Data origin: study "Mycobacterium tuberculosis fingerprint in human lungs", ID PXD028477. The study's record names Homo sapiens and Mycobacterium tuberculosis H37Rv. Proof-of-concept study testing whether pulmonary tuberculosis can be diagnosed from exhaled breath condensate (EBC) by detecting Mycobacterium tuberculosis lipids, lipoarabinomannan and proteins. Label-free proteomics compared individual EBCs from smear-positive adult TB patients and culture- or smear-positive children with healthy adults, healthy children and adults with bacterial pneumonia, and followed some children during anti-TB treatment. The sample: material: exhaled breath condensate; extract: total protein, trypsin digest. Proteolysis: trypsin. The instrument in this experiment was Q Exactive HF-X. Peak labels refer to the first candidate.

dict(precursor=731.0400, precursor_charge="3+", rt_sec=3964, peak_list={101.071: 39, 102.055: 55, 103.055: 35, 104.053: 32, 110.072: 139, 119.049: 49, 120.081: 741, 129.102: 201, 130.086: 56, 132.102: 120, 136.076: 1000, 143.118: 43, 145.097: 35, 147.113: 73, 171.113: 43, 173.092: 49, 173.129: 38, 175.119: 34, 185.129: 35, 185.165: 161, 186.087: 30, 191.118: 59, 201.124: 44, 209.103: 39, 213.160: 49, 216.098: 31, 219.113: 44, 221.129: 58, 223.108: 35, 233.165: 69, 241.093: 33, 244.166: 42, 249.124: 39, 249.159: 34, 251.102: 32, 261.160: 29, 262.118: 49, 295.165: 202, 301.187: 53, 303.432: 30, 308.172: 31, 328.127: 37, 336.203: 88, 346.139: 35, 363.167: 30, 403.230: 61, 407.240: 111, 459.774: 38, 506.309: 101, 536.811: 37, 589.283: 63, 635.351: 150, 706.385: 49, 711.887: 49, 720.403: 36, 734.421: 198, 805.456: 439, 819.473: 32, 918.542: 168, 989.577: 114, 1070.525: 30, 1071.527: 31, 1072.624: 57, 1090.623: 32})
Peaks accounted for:
- 102.055: immonium E
- 110.072: immonium H
- 120.081: immonium F
- 132.102: y1
- 136.076: immonium Y
- 143.118: internal-AV-CO
- 145.097: internal-AT-CO
- 171.113: internal-AV
- 173.092: internal-AT
- 185.129: internal-AL
- 186.087: internal-NA
- 209.103: internal-HA
- 221.129: internal-TF-CO
- 223.108: internal-SY-CO
- 249.124: internal-TF
- 251.102: internal-SY
- 262.118: internal-FN
- 295.165: y2
- 308.172: internal-VHA
- 336.203: b3
- 363.167: internal-TFN
- 403.230: b8++
- 407.240: b4
- 459.774: b9++
- 506.309: b5
- 536.811: b11-H2O++
- 635.351: b6
- 711.887: b14++
- 734.421: b7
- 805.456: b8
- 918.542: b9
- 989.577: b10
- 1072.624: b11-H2O
- 1090.623: b11
Peptide matches:
* VVHAVEVALATFNAESNGSYL [0.99]
Mods: none; Molecular formula: C98H151N25O32; Calculated monoisotopic mass: 2190.0957 Da; Explained intensity: 74%; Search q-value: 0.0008; Source protein: Alpha-2-HS-glycoprotein (AHSG, P12763); Residues: 160-180; Organism: Bos taurus; Neutral mass: 2190.098 Da; Specificity: one end was not made by the enzyme